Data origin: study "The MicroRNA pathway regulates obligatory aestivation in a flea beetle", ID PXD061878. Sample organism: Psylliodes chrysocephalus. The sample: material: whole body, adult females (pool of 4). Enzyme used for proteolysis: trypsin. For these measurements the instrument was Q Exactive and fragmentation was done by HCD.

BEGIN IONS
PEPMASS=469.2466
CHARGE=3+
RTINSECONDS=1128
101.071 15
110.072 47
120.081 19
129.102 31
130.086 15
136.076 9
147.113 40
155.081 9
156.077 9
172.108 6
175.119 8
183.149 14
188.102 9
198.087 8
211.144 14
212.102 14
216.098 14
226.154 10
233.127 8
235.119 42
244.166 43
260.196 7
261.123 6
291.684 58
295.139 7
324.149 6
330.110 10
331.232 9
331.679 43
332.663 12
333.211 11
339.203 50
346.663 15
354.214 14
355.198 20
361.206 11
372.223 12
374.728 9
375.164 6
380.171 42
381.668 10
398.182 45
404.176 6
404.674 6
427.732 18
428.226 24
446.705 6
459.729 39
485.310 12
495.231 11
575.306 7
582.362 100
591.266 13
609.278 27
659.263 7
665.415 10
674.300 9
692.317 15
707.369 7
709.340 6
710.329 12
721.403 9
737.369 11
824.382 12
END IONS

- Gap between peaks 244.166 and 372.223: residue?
  Between the peaks lies a gap of 128.057, matching glutamine (Q), for which the residue mass is 128.059.

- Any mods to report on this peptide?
  No modification to report.

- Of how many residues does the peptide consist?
  It has 12 residues.

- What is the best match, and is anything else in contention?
  HPYPNTNPIQPK
Confidence: almost certain, 99%

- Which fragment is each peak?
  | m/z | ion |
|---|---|
| 582.362 | y5 |
| 291.684 | y5^2 |
| 339.203 | int(PIQ) |
| 110.072 | H immonium |
| 398.182 | b3 |
| 244.166 | y2 |
| 380.171 | b3-18 |
| 235.119 | b2 |
| 147.113 | y1 |
| 129.102 | y1-18 |
| 609.278 | b5 |
| 355.198 | y3-17 |
| 692.317 | b6-18 |
| 130.086 | y1-17 |
| 346.663 | b6-18^2 |
| 101.071 | Q immonium |
| 354.214 | y3-18 |
| 211.144 | int(PI) |
| 183.149 | int(PI-28) |
| 216.098 | int(NT) |
| 212.102 | int(PN) |
| 591.266 | b5-18 |
| 485.310 | y4 |
| 372.223 | y3 |
| 710.329 | b6 |
| 495.231 | b4 |
| 226.154 | y2-18 |
| 136.076 | Y immonium |
| 188.102 | int(NT-28) |
| 198.087 | int(NT-18) |
| 233.127 | int(PY-28) |
| 261.123 | int(PY) |
| 375.164 | int(YPN) |
| 404.176 | b7-17^2 |

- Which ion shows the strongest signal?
  m/z 582.362: y5, the last 5 residues (PIQPK), charge 1+.

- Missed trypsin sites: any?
  None.